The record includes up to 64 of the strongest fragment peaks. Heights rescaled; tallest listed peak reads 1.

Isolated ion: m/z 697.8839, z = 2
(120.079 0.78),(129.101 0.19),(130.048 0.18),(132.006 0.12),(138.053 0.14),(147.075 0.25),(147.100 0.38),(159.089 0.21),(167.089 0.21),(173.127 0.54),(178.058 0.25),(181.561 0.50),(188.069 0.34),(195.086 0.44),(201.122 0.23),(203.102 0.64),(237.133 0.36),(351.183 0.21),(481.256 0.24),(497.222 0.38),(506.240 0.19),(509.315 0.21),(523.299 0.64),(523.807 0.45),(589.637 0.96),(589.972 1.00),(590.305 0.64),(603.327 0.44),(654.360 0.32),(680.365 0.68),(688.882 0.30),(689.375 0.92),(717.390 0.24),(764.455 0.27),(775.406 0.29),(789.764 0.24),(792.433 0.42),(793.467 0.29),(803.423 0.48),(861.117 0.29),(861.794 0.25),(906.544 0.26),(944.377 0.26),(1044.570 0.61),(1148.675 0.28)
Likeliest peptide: GHRQLSLPRFPS (very likely, 90%)
Mass error: -3.3 ppm
Matched intensity: 36%
Backbone bonds with an ion: 6 of 11
Precursor neutral mass: 1393.753 Da
Marked peaks: {"120.079": "F immonium", "167.089": "a2", "195.086": "b2", "203.102": "y2", "351.183": "b3", "523.299": "b9^2", "603.327": "y5", "688.882": "precursor-H2O^2", "689.375": "precursor-NH3^2", "775.406": "b7-NH3", "792.433": "b7", "803.423": "y7", "1044.570": "y9"}

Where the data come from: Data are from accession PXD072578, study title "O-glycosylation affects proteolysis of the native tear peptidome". The sample analysed here came from Homo sapiens. Conditions of this sample: material: tear fluid; extract: endogenous peptides (10 kDa filtrate). The peptides went into the measurement without being digested by a protease. For these measurements the instrument was Orbitrap Eclipse and fragmentation was done by HCD.